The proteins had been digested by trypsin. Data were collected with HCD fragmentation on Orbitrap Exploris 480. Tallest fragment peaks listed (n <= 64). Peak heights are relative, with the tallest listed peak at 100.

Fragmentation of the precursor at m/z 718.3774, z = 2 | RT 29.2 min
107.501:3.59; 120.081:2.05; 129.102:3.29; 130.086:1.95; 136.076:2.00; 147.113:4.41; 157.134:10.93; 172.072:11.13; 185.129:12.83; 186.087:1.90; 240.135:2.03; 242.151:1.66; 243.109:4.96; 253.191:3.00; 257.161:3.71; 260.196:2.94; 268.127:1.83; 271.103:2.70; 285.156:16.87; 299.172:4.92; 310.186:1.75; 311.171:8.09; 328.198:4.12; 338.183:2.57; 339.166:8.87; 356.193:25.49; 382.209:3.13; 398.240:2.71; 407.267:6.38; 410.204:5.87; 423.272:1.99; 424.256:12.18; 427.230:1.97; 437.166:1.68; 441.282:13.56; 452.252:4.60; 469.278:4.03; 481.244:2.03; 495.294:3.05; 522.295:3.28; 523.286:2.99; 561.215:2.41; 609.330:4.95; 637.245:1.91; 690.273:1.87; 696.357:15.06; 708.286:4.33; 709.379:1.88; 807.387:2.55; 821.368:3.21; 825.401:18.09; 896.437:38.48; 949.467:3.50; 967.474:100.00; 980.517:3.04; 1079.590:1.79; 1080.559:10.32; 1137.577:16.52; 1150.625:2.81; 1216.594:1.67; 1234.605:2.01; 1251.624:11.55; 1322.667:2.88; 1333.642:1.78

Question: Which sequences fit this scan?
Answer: LANGIAAESSDFIK
Confidence: 99%
Next best: none

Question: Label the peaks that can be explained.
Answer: {"967.474": "y9", "896.437": "y8", "356.193": "b4", "825.401": "y7", "285.156": "internal NGI", "1137.577": "y11", "696.357": "y6", "441.282": "a5", "185.129": "b2", "1251.624": "y12", "172.072": "internal NG", "157.134": "a2", "1080.559": "y10", "339.166": "b4-NH3", "407.267": "y3", "243.109": "internal ANG", "609.330": "y5", "299.172": "b3", "452.252": "b5-NH3", "147.113": "y1", "328.198": "a4", "469.278": "b5", "949.467": "y9-H2O", "129.102": "y1-H2O", "522.295": "y4", "523.286": "b6-NH3", "260.196": "y2", "1322.667": "y13", "338.183": "b4-H2O", "807.387": "y7-H2O", "120.081": "imm(F)", "1234.605": "y12-NH3", "130.086": "y1-NH3", "186.087": "internal AN", "437.166": "internal SSDF", "242.151": "internal GIA"}

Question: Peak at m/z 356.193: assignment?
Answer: That's b4 at m/z 356.193, in other words the first 4 residues (LANG), charge 1+.